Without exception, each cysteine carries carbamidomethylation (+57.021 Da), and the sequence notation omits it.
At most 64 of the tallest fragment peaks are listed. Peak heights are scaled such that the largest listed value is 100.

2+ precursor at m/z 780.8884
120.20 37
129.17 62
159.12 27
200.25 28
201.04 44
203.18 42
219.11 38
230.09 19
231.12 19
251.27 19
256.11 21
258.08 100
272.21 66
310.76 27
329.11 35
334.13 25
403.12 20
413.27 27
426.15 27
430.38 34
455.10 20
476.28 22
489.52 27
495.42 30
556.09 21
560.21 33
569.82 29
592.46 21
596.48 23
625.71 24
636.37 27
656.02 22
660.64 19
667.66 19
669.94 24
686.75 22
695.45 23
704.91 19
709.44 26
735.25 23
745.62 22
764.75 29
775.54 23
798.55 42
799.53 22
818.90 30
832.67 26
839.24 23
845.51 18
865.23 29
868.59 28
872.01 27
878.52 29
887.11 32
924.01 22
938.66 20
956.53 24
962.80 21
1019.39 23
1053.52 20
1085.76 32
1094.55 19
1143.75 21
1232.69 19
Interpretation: GAEAFEGTPFHLTLA (high)
PTMs: none; Monoisotopic mass: 1559.7620 Da; Precursor mass error: +0.2 ppm; Share of listed intensity explained: 26%; Cleavages seen: 7 of 14; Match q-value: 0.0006; Observed mass: 1559.762 Da; Residues the ladder does not order: G1-A2, G7-T8, P9-T13, L14-A15
Peak assignments: {"120.20": "immonium F", "129.17": "b2", "203.18": "y2", "230.09": "a3", "258.08": "b3", "329.11": "b4", "476.28": "b5", "798.55": "y7", "799.53": "y7 M+1", "938.66": "y9-H2O", "956.53": "y9", "1085.76": "y10", "1232.69": "y11"}

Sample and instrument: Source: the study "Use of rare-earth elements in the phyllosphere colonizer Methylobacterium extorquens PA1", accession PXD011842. The biological source of the sample is Methylorubrum extorquens PA1. Conditions of this sample: strain: PA1; material: bacterial cells. Proteins were digested with trypsin. Note that the data were acquired on Orbitrap Fusion with HCD fragmentation. The fragment scans are low resolution (about ±0.5 m/z).